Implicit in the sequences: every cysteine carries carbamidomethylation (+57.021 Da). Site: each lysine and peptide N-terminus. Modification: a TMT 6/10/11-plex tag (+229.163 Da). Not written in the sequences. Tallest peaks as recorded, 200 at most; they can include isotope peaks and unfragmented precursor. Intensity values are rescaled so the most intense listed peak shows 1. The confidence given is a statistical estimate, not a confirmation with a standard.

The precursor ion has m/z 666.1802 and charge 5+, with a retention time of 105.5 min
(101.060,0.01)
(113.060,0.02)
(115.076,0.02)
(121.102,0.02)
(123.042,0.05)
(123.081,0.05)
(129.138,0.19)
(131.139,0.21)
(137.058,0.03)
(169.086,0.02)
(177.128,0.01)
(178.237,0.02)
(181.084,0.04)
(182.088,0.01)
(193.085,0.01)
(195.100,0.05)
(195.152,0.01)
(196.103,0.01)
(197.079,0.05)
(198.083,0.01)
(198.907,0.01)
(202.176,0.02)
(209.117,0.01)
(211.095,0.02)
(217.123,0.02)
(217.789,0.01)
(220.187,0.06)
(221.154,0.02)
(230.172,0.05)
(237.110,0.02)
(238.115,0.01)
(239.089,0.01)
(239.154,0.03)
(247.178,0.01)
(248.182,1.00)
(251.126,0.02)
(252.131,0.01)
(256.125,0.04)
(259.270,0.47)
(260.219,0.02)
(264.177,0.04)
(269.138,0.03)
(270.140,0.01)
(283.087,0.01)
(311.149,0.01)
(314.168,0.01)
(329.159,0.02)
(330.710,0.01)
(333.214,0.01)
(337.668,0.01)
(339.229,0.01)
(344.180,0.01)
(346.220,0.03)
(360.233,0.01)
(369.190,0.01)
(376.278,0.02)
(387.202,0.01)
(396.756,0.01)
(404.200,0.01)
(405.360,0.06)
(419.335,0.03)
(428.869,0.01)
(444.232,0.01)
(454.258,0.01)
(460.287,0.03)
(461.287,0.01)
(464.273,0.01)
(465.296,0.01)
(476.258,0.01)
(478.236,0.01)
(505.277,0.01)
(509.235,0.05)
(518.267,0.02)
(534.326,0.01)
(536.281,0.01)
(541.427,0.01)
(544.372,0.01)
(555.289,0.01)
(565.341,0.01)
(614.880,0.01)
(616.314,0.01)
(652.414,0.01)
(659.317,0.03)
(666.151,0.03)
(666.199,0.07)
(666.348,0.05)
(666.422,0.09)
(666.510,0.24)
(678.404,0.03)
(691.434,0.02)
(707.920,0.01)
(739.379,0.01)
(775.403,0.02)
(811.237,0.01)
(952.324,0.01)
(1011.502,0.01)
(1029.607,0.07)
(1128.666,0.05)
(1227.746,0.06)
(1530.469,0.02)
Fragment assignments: 376.278 y1 | 544.372 y3 | 691.434 y4 | 346.220 y4²⁺ | 1029.607 b5 | 1128.666 b6 | 1227.746 b7 | 678.404 b8²⁺ | 264.177 y3-NH3²⁺ | 230.172 cleaved tag | 129.138 reporter | 131.139 reporter
First choice: TKPEDVVQM(ox)LLSATPDLHSVFPAK
P(correct): 90%
Other candidates: none found
Modified residues: oxidation on M9; Molecular formula: C142[13C]12H251N32[15N]3O43S; Matched intensity: 19%; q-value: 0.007; Source protein: chorismate mutase (aroH, A3F3H0); Taxon: Bacillus subtilis

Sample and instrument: Material from Bacillus subtilis PY79 was analysed. Sample conditions: strain: PY79; material: mature spores; extract: high pH reversed-phase peptide fraction; fraction: 8. Digestion protease: trypsin. Source instrument: Orbitrap Fusion.